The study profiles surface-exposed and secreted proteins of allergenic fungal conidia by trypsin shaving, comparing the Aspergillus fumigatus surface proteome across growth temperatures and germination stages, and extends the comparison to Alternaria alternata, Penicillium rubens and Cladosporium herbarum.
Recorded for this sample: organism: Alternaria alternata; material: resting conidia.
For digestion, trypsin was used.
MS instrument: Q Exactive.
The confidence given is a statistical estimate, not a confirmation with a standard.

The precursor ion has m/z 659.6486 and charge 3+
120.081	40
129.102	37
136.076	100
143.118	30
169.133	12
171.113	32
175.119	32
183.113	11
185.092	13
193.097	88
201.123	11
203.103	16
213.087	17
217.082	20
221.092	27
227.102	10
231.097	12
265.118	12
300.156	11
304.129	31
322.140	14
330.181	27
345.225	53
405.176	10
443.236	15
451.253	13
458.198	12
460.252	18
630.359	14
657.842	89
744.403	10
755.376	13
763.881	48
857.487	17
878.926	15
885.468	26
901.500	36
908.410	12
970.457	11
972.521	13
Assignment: GYTEPDARDDLNGLDVAR [99%]
Mods: none
Chemical formula: C82H129N25O32
Share of listed intensity explained: 70%
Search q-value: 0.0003
Source protein: Homoserine dehydrogenase (AA0117_g813, A0A177DWQ1)
Protein positions: 215-232
Measured neutral mass: 1975.924 Da
Residues whose order the peaks leave open: G1-Y2, P5-D6, A7-D10, G13-L14, V16-A17
Interpreted peaks: y1 (175.119), y3 (345.225), y4 (460.252), y6 (630.359), y7 (744.403), y8 (857.487), y12++ (657.842), y14++ (763.881), y16++ (878.926), b2 (221.092), b3 (322.140), y14-NH3++ (755.376), b3-H2O (304.129), a2 (193.097), internal GL-CO (143.118), internal GL (171.113), internal PD-CO (185.092), internal TE-CO (203.103), internal PD (213.087), internal EP (227.102), internal TE (231.097), internal YT (265.118), internal DARD (458.198), immonium Y (136.076)